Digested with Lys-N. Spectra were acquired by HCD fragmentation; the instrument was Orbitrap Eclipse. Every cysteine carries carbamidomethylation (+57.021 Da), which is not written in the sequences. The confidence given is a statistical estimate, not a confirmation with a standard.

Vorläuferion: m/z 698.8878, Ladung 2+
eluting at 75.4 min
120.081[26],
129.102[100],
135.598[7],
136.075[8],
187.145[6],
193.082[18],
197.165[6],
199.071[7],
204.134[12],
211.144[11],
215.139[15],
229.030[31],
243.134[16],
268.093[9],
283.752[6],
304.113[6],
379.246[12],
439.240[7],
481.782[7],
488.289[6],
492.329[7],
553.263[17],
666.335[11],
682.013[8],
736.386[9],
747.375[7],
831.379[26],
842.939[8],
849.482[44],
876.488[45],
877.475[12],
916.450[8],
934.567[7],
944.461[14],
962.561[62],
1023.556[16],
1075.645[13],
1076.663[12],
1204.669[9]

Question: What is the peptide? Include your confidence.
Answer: KHLIEDLIIESS
Conf.: high, 99%

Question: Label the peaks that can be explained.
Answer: 193.082 (y2); 304.113 (y3-H2O); 379.246 (b3); 481.782 (b8^2); 492.329 (b4); 736.386 (b6); 849.482 (b7); 934.567 (a8); 962.561 (b8); 1075.645 (b9)

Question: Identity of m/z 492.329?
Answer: Identity of m/z 492.329: b4 - the first 4 residues (KHLI), charge 1+.

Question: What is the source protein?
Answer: Dematin (DMTN, Q08495), residues 160 to 171.

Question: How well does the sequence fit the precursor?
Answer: Expected m/z 698.8877; deviation +0.1 ppm.